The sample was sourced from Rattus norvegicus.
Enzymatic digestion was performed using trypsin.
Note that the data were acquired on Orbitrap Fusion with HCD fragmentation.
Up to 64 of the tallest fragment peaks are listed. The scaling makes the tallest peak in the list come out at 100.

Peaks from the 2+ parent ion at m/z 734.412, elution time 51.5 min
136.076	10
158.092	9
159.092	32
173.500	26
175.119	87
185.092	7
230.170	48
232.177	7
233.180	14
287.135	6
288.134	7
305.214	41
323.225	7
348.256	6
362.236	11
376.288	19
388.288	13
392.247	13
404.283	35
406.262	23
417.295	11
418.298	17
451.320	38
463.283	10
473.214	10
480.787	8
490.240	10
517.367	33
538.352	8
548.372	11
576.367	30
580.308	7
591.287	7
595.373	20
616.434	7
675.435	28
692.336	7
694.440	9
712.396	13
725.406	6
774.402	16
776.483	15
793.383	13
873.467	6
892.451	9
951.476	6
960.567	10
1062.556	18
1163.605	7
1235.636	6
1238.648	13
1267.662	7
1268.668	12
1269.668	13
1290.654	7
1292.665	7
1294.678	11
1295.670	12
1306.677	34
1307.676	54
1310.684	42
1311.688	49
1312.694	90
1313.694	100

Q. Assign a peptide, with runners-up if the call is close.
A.
1. [TMTpro]-TGLVTTTWER	99%

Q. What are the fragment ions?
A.
y1+ 175.119
y3+ 490.240
y4+ 591.287
y5+ 692.336
y6+ 793.383
y7+ 892.451
y9+ 1062.556
b1+ 406.262
b2+ 463.283
b3+ 576.367
b4+ 675.435
b5+ 776.483
y1-NH3+ 158.092
y2-NH3+ 287.135
y3-NH3+ 473.214
b7-H2O+ 960.567
a3+ 548.372
precursor-H2O++ 725.406
imm. W 159.092
intact tag 305.214